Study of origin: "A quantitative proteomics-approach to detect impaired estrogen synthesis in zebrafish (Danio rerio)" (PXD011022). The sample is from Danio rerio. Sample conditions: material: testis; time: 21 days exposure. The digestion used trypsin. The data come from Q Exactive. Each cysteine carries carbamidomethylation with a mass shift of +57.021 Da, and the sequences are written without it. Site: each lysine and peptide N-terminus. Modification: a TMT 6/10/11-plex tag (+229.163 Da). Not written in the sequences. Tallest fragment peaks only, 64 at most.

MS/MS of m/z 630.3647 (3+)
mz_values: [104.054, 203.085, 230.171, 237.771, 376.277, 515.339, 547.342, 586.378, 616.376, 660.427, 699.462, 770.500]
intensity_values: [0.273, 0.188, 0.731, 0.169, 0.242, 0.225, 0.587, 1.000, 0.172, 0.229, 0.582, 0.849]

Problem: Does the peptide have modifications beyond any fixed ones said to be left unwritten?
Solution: No, there is none to report.

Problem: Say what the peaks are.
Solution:
104.054 → immonium M
203.085 → internal AM
230.171 → cleaved tag
376.277 → y1
515.339 → b3
547.342 → y3
586.378 → b4
660.427 → y4
699.462 → b5
770.500 → b6

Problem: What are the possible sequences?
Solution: {"TALALAMAQELGNK": 0.99}

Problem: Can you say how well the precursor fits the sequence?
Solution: The theoretical m/z is 630.3692, which gives an error of -7.1 ppm.

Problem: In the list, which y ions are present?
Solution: y1, y3 and y4.

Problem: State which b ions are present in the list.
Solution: b3, b4, b5 and b6.